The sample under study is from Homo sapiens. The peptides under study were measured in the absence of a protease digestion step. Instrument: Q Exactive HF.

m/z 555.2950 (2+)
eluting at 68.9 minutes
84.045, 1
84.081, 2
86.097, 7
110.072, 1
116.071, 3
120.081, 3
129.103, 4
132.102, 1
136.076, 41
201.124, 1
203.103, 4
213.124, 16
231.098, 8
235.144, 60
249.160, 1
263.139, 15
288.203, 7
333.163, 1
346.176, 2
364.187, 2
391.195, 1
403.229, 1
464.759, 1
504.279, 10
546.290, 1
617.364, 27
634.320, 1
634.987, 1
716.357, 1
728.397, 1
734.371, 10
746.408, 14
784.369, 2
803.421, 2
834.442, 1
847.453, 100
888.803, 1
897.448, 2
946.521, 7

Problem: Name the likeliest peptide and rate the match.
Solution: YVTELTDRI (0.99)

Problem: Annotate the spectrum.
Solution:
847.45,y7
235.14,a2
136.08,imm Y
617.36,y5
263.14,b2
746.41,y6
504.28,y4
231.10,int TE
86.10,imm L/I
946.52,y8
288.20,y2
203.10,int TE-CO
346.18,b3-H2O
364.19,b3
201.12,int VT
546.29,precursor-H2O++
403.23,y3
464.76,y8-H2O++
132.10,y1
728.40,y6-H2O
84.05,imm E-H2O

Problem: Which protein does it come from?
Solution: Guanylate-binding protein 2 (GBP2, P32456), residues 144 to 152.

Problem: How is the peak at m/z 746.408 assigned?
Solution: For m/z 746.408, the assignment is y6: the last 6 residues (ELTDRI), charge 1+.

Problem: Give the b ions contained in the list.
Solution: b2 and b3.

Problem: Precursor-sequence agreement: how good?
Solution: Compared with the calculated m/z (555.2955), the error amounts to -0.9 ppm.